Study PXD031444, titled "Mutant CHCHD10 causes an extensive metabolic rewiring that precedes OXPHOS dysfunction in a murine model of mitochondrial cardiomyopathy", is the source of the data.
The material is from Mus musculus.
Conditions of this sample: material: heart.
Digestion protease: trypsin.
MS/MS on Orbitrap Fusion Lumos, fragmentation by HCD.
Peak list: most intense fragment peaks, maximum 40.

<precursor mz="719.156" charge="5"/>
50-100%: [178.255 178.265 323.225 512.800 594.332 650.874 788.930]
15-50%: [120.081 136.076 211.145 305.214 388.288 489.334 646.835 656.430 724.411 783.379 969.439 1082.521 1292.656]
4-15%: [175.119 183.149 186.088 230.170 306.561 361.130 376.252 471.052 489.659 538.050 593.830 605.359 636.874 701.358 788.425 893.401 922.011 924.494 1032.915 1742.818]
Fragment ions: imm F (120.08); imm Y (136.08); y1 (175.12); PL-CO internal (183.15); PL internal (211.15); intact tag (305.21); b4++ (512.80); b5++ (594.33); GK[TMTpro]D internal (605.36); y11++ (646.84); b6++ (650.87); b7++ (724.41); y6 (783.38); b8++ (788.93); y15++ (893.40); y8 (969.44); y9 (1082.52); y11 (1292.66)
Ranked matches:
1. [TMTpro]-DGK[TMTpro]DYIFEVMDC[Carbamidomethyl]SMPLIGEHQVEDR (confidence 90%)
Calculated monoisotopic mass: 3590.7341 Da
Cleavages seen: 11 of 24
Species: Mus musculus
Precursor neutral mass: 3590.744 Da